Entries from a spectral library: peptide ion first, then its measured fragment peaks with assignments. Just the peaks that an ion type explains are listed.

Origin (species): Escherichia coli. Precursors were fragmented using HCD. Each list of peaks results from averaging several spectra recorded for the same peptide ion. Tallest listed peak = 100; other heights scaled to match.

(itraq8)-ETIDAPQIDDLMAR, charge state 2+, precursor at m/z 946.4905
101.0721 <16> <imm. Q>
175.1205 <88> <y(1)>
305.2113 <40> <cleaved tag>
434.2565 <100> <b(1)>
490.2859 <73> <y(4)>
517.2890 <18> <b(2)-18>
535.3056 <29> <b(2)>
569.2608 <16> <internal PQIDD>
605.3135 <44> <y(5)>
648.3844 <15> <b(3)>
763.4178 <56> <b(4)>
834.4605 <43> <b(5)>
1058.5413 <38> <y(9)>
1129.5745 <68> <y(10)>
1244.6039 <30> <y(11)>
1245.5864 <16> <y(11) iso1>
1458.7576 <25> <y(13)>
1459.7391 <27> <y(13) iso1>
1460.7194 <20> <y(13) iso2>
Assignment confidence: confident

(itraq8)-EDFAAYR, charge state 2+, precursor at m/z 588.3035
136.0767 <32> <imm. Y>
158.0936 <25> <y(1)-17>
175.1203 <100> <y(1)>
305.2115 <17> <cleaved tag>
321.1584 <12> <y(2)-17>
434.2551 <12> <b(1)>
549.2835 <23> <b(2)>
627.3309 <33> <y(5)>
696.3514 <10> <b(3)>
742.3555 <8> <y(6)>
767.3903 <10> <b(4)>
838.4296 <8> <b(5)>
Assignment confidence: confident

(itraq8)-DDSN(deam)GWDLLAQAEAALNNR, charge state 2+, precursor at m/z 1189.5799
158.0938 <8> <y(1)-17>
175.1200 <48> <y(1)>
272.1363 <8> <y(2)-17>
289.1637 <8> <y(2)>
305.2100 <9> <cleaved tag>
386.1795 <10> <y(3)-17>
403.2071 <11> <y(3)>
420.2379 <68> <b(1)>
516.2914 <10> <y(4)>
535.2664 <84> <b(2)>
587.3332 <10> <y(5)>
622.2989 <21> <b(3)>
658.3660 <23> <y(6)>
737.3260 <100> <b(4)>
787.4103 <9> <y(7)>
794.3555 <8> <b(5)>
986.5042 <14> <y(9)>
1057.5428 <22> <y(10)>
1095.4509 <25> <b(7)>
1170.6292 <12> <y(11)>
1180.5891 <8> <prec-18(2+)>
1208.5439 <11> <b(8)>
1283.7157 <32> <y(12)>
1321.6261 <14> <b(9)>
1398.7478 <10> <y(13)>
1641.8492 <60> <y(15)>
1843.8811 <16> <y(17)>
1844.9076 <22> <y(17) iso1>
Assignment confidence: confident

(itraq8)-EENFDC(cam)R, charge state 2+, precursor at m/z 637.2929
102.0555 <4> <imm. E>
133.0436 <6> <imm. C(cam)>
158.0927 <8> <y(1)-17>
175.1196 <19> <y(1)>
305.2107 <11> <cleaved tag>
318.1237 <13> <y(2)-17>
335.1503 <100> <y(2)>
406.2588 <3> <a(1)>
433.1526 <3> <y(3)-17>
434.2528 <19> <b(1)>
450.1783 <3> <y(3)>
563.2964 <6> <b(2)>
677.3397 <7> <b(3)>
694.2640 <3> <y(5)-17>
711.2891 <6> <y(5)>
796.4153 <2> <a(4)>
824.4103 <3> <b(4)>
840.3312 <7> <y(6)>
939.4373 <17> <b(5)>
Assignment confidence: confident

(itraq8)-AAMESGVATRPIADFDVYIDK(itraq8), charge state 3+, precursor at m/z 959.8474
102.0556 <10> <imm. E>
104.0536 <8> <imm. M>
136.0762 <39> <imm. Y>
305.2120 <45> <cleaved tag>
376.2487 <77> <b(1)>
447.2859 <37> <b(2)>
451.3176 <100> <y(1)>
566.3460 <19> <y(2)>
578.3251 <15> <b(3)>
639.8420 <8> <b(10)(2+)>
679.4300 <8> <y(3)>
707.3726 <14> <b(4)>
837.9433 <19> <b(14)(2+)>
851.4234 <10> <b(6)>
950.4808 <9> <b(7)>
968.9944 <32> <b(16)(2+)>
1018.5178 <14> <b(17)(2+)>
1100.0453 <9> <b(18)(2+)>
1100.5546 <14> <b(18)(2+) iso1>
1203.6508 <8> <y(7)>
1214.1040 <9> <b(20)(2+)>
1214.6077 <17> <b(20)(2+) iso1>
1216.1132 <10> <y(19)(2+)>
1251.6379 <8> <y(20)(2+)>
Assignment confidence: confident